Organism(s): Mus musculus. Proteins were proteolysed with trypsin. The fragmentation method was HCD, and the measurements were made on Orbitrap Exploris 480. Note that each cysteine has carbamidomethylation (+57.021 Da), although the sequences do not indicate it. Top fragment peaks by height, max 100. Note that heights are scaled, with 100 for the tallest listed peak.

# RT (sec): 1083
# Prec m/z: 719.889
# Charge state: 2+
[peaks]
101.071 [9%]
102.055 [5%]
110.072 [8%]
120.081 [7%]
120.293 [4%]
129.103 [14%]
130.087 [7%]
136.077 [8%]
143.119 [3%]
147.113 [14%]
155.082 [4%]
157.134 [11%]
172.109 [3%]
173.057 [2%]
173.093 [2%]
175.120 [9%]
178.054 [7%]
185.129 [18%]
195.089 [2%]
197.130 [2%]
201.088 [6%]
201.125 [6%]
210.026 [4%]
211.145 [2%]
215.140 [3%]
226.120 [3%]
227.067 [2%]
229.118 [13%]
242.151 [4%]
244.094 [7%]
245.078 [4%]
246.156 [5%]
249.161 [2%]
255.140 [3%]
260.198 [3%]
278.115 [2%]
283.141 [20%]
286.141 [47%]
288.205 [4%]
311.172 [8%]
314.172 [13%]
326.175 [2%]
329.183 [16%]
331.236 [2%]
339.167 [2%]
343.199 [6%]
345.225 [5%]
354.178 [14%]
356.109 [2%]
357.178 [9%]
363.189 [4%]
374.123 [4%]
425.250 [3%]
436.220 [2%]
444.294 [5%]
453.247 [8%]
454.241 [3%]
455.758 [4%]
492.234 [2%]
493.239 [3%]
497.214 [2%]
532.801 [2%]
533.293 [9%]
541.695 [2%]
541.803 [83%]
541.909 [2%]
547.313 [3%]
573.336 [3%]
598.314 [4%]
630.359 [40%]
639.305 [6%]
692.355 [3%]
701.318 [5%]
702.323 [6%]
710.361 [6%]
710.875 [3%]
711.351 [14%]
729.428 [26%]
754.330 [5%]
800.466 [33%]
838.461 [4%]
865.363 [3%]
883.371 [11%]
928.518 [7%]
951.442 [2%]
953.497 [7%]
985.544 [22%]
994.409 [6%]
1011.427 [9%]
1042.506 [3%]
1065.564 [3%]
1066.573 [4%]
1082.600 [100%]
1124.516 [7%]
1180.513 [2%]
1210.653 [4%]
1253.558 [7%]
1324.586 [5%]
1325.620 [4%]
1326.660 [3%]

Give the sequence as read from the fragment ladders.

The precursor appears at m/z 719.889 with charge 2+; its neutral mass is 1437.763 Da.

y series (read from the C-terminus; start 19.018, water plus a proton):
y1 175.120: +156.102 = R
y2 246.156: +71.036 = A
y3 345.225: +99.069 = V
y4 444.294: +99.069 = V
y5 573.336: +129.042 = E
y6 630.359: +57.023 = G
y7 729.428: +99.069 = V
y8 800.466: +71.038 = A
y9 928.518: +128.052 = Q
y10 985.544: +57.026 = G
y11 1082.600: +97.056 = P
y ion 1210.653: +128.053 = maybe Q, or A + G; order not shown
The gap from the last y ion to the whole peptide (MH+) is 228.12, which corresponds to maybe D + L/I, or E + V; order not shown

b ions: N-terminus first, starting mass one proton (1.007):
b2 229.118: +228.111 = maybe D + L/I, or E + V, or M + P; order not shown
b3 286.141: +57.023 = G
b4 357.178: +71.037 = A
b ion 639.305: +282.127 = an open gap

Putting the steps together: [228.111]GAPGQAVGEVVAR. This is not a full sequence.

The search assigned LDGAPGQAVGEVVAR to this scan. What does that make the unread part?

LD accounts for the 228.111 gap (calc. 228.111).
Its calculated mass is 1437.758 Da, and the precursor gives 1437.763.

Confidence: 99%
Annotation:
ion	m/z
imm Q	101.071
imm E	102.055
internal-PG	155.082
internal-DG	173.057
y(1)	175.120
a(2)	201.125
internal-GAP	226.120
b(2)	229.118
internal-DGA	244.094
y(2)	246.156
internal-PGQ	283.141
b(3)	286.141
a(4)	329.183
b(4)-H2O	339.167
y(3)	345.225
internal-APGQ	354.178
b(4)	357.178
b(5)-H2O	436.220
y(4)	444.294
internal-PGQAV	453.247
y(9)-H2O++	455.758
b(6)-H2O	493.239
y(11)-H2O++	532.801
y(11)-NH3++	533.293
y(11)++	541.803
y(5)	573.336
y(6)	630.359
b(7)	639.305
y(7)	729.428
y(8)	800.466
y(9)	928.518
y(10)	985.544
y(11)-NH3	1065.564
y(11)-NH3 isotope	1066.573
y(11)	1082.600
y(13)	1210.653